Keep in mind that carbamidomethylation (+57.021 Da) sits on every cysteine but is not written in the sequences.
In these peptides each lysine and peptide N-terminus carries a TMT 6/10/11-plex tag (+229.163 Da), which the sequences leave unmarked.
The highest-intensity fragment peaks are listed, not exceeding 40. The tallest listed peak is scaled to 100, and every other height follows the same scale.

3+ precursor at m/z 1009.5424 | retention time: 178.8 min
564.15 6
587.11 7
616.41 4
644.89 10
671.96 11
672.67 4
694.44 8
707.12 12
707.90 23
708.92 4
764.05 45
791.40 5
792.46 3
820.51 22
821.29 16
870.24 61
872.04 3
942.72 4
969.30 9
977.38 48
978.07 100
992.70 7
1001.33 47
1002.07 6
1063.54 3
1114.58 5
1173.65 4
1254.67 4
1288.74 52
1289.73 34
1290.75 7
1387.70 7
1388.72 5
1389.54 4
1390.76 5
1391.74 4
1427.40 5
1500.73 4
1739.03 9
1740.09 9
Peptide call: MDDVTPQGVLGAILVPQGDM[Oxidation]TLELIR
Chance of being right: 0.60
Measured neutral mass: 3025.605 Da
Peak labels: [(1063.54, "y(9)+"), (1288.74, "y(11)+"), (644.89, "y(11)++"), (1387.70, "y(12)+"), (694.44, "y(12)++"), (1500.73, "y(13)+"), (977.38, "y(18)++"), (791.40, "b(5)+"), (671.96, "b(11)++"), (764.05, "b(13)++"), (820.51, "b(14)++"), (1739.03, "b(15)+"), (870.24, "b(15)++"), (1173.65, "y(10)-H2O+"), (1002.07, "b(18)-H2O++"), (1289.73, "y(11)+ isotope"), (1388.72, "y(12)+ isotope"), (1740.09, "b(15)+ isotope")]

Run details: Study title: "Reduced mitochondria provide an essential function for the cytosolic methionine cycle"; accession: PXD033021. This sample is of Paratrimastix pyriformis origin. Recorded for this sample: material: cells; tmt channels: differential centrifugation subcellular fractions (LOPIT). Cleavage enzyme: trypsin. Data were collected with CID fragmentation on Orbitrap Fusion. Fragment tolerance: 0.5 m/z.